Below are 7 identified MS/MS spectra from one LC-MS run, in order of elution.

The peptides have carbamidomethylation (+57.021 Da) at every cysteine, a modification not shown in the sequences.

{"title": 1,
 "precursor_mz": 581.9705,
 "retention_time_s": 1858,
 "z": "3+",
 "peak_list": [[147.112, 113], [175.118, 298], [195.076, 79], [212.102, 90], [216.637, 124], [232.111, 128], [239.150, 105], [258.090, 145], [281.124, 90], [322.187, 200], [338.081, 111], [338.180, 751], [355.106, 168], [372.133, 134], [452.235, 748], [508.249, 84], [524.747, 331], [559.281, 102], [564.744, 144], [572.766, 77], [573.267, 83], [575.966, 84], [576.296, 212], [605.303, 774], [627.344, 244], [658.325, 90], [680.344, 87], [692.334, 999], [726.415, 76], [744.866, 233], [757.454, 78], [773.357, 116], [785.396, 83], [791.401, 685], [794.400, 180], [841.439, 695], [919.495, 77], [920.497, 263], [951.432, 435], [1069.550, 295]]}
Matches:
#1 VRELEVDLDNETRR | 0.99
Calculated monoisotopic mass: 1742.8911 Da
Order not shown by the fragments: V1-R2, L4-E5, L8-D9, N10-E11, T12-R13
Assigned peaks: 175.118 -> y(1), 216.637 -> y(3)++, 338.180 -> y(5)++, 452.235 -> y(7)++, 559.281 -> y(9)++, 680.344 -> y(11)++, 744.866 -> y(12)++, 627.344 -> b(5), 726.415 -> b(6), 841.439 -> b(7), 1069.550 -> b(9), 785.396 -> b(13)++, 658.325 -> y(5)-NH3, 773.357 -> y(6)-NH3, 239.150 -> b(2)-NH3, 575.966 -> prec-H2O+++, 576.296 -> prec-NH3+++

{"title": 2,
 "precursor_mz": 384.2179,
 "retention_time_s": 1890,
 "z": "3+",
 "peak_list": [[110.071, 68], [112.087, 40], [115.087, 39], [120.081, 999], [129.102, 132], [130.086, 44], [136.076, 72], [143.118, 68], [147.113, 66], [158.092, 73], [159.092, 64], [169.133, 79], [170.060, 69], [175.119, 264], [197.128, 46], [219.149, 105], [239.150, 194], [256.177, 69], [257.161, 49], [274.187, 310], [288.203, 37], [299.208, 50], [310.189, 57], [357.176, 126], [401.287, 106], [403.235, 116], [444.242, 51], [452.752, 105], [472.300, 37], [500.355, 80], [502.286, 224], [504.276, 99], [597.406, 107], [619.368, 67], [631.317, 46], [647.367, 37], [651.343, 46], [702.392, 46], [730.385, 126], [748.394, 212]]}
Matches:
#1 FVRPFTEVR | 0.99
Calculated monoisotopic mass: 1149.6295 Da
Order not shown by the fragments: T6-E7
Assigned peaks: 175.119 -> y(1), 274.187 -> y(2), 504.276 -> y(4), 651.343 -> y(5), 748.394 -> y(6), 452.752 -> y(7)++, 502.286 -> y(8)++, 647.367 -> b(5), 158.092 -> y(1)-NH3, 256.177 -> y(2)-H2O, 257.161 -> y(2)-NH3, 730.385 -> y(6)-H2O, 444.242 -> y(7)-NH3++, 219.149 -> a(2), 619.368 -> a(5), 112.087 -> Imm-R-NH3, 120.081 -> Imm-F

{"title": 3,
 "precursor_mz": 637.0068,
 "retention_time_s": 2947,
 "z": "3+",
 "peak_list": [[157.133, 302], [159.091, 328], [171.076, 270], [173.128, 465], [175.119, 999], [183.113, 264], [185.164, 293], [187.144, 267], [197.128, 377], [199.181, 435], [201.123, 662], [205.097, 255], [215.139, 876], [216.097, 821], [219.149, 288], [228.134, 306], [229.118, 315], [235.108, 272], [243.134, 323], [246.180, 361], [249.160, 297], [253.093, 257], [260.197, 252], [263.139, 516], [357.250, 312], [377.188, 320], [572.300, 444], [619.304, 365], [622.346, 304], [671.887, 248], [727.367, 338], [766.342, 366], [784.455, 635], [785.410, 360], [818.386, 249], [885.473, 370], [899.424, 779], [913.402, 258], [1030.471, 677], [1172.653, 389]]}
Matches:
#1 TNFGFVASTGDVDKLPLK | 0.90
Calculated monoisotopic mass: 1907.9993 Da
Order not shown by the fragments: T1-N2, F3-F5, S8-L15, L17-K18
Assigned peaks: 260.197 -> y(2), 357.250 -> y(3), 1172.653 -> y(11), 622.346 -> y(12)++, 671.887 -> y(13)++, 216.097 -> b(2)

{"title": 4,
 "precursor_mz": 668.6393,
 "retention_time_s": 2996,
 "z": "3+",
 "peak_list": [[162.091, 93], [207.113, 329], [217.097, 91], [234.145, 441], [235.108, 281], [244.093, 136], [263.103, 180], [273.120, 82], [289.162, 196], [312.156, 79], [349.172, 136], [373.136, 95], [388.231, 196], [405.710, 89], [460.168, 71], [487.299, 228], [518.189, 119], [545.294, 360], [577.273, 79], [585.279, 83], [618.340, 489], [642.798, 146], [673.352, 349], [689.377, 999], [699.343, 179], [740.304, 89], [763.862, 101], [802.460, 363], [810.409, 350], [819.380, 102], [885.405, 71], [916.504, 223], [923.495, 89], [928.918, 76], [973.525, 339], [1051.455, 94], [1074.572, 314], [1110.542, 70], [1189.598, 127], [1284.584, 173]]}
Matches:
#1 FSDQEIDDMLHGAPVDSK | 0.99
Calculated monoisotopic mass: 2002.8942 Da
Order not shown by the fragments: D3-Q4, D8-M9, G12-A13, P14-V15, S17-K18
Assigned peaks: 234.145 -> y(2), 349.172 -> y(3), 545.294 -> y(5), 673.352 -> y(7), 810.409 -> y(8), 405.710 -> y(8)++, 923.495 -> y(9), 585.279 -> y(11)++, 1284.584 -> y(12), 642.798 -> y(12)++, 699.343 -> y(13)++, 763.862 -> y(14)++, 885.405 -> y(16)++, 928.918 -> y(17)++, 235.108 -> b(2), 217.097 -> b(2)-H2O, 207.113 -> a(2), 244.093 -> int DQ, 312.156 -> int PVD, 373.136 -> int DQE, 460.168 -> int SDQE
Probably co-isolated: FDTGNLAMVVGGR [z=2] - 263.103 -> b(2), 289.162 -> y(3), 388.231 -> y(4), 487.299 -> y(5), 618.340 -> y(6), 689.377 -> y(7), 802.460 -> y(8), 916.504 -> y(9), 973.525 -> y(10), 1074.572 -> y(11), 1189.598 -> y(12)

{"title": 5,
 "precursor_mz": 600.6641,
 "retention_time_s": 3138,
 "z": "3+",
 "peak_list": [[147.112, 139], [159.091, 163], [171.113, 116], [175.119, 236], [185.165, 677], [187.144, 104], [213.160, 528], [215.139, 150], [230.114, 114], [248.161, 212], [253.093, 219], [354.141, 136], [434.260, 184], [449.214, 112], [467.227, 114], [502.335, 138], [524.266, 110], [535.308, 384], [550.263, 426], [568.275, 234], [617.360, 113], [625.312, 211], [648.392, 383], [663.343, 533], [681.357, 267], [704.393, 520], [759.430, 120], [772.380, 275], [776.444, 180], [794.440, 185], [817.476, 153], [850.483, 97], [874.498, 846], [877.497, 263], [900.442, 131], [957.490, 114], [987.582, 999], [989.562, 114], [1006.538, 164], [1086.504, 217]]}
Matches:
#1 DHTITLLETQLTSVTK | 0.99
Calculated monoisotopic mass: 1798.9676 Da
Order not shown by the fragments: D1-H2, S13-V14
Assigned peaks: 147.112 -> y(1), 248.161 -> y(2), 434.260 -> y(4), 535.308 -> y(5), 648.392 -> y(6), 776.444 -> y(7), 877.497 -> y(8), 1006.538 -> y(9), 253.093 -> b(2), 354.141 -> b(3), 467.227 -> b(4), 568.275 -> b(5), 681.357 -> b(6), 794.440 -> b(7), 759.430 -> y(7)-NH3, 449.214 -> b(4)-H2O, 550.263 -> b(5)-H2O, 663.343 -> b(6)-H2O, 187.144 -> int TI-CO, 215.139 -> int TI, 230.114 -> int TQ
Probably co-isolated: IGEQFTAMFR [z=2] - 171.113 -> b(2), 175.119 -> y(1), 524.266 -> y(4), 625.312 -> y(5), 772.380 -> y(6), 900.442 -> y(7), 1086.504 -> y(9)

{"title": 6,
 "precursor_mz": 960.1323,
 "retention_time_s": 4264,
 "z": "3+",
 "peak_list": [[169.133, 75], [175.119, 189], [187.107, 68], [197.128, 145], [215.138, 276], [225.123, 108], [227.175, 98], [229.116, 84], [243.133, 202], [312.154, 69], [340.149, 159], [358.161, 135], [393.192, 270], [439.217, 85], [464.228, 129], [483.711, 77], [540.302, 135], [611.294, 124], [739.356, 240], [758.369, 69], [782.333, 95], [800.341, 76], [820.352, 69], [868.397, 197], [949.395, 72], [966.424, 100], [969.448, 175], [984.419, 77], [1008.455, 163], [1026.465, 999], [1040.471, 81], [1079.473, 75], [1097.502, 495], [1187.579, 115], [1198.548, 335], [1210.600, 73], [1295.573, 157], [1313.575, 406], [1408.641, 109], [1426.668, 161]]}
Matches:
#1 EIDVDNNPSILEILDTAGTEQFASMR | 0.99
Calculated monoisotopic mass: 2877.3702 Da
Order not shown by the fragments: E1-I2, V4-N7, P8-S9, E12-I13, T16-A17, S24-M25
Assigned peaks: 175.119 -> y(1), 393.192 -> y(3), 464.228 -> y(4), 611.294 -> y(5), 739.356 -> y(6), 868.397 -> y(7), 969.448 -> y(8), 1026.465 -> y(9), 1198.548 -> y(11), 1313.575 -> y(12), 1426.668 -> y(13), 243.133 -> b(2), 358.161 -> b(3), 800.341 -> b(7), 984.419 -> b(9), 1097.502 -> b(10), 1210.600 -> b(11), 1008.455 -> y(9)-H2O, 1295.573 -> y(12)-H2O, 1408.641 -> y(13)-H2O, 225.123 -> b(2)-H2O, 340.149 -> b(3)-H2O, 439.217 -> b(4)-H2O, 782.333 -> b(7)-H2O, 966.424 -> b(9)-H2O, 215.138 -> a(2), 227.175 -> int IL, 229.116 -> int ID, 540.302 -> int PSILE

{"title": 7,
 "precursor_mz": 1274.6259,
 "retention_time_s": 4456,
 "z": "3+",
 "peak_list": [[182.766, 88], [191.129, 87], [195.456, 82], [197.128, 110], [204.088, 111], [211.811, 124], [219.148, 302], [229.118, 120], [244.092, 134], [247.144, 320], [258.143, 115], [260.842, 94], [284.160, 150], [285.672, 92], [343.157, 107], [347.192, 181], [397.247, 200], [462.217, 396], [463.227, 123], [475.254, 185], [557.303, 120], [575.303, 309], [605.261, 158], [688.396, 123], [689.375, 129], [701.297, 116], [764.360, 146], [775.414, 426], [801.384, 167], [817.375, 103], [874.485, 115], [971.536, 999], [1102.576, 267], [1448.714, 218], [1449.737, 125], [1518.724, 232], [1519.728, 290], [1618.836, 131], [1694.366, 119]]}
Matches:
#1 FVIDLDNFQIWLNNTQNEVASEEMPVSLIDAEK | 0.90
Calculated monoisotopic mass: 3820.8506 Da
Order not shown by the fragments: F1-V2, I3-D4, L5-N13, N14-V19, A20-E23, A31-K33
Assigned peaks: 347.192 -> y(3), 462.217 -> y(4), 575.303 -> y(5), 688.396 -> y(6), 775.414 -> y(7), 874.485 -> y(8), 971.536 -> y(9), 1102.576 -> y(10), 1518.724 -> y(14), 247.144 -> b(2), 475.254 -> b(4), 1618.836 -> b(13), 258.143 -> y(2)-H2O, 219.148 -> a(2), 197.128 -> int PV, 229.118 -> int ID, 244.092 -> int NE, 284.160 -> int PVS, 343.157 -> int LDN, 1519.728 -> y(14) iso1

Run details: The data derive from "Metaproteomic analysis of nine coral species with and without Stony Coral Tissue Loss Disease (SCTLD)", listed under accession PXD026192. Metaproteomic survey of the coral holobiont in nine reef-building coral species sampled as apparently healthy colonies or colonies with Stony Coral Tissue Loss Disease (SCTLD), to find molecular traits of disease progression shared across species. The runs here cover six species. Conditions of this sample: organism: Dichocoenia stokesii; material: coral nubbin (tissue with skeleton). The protease here was trypsin. For these measurements the instrument was Orbitrap Fusion Lumos.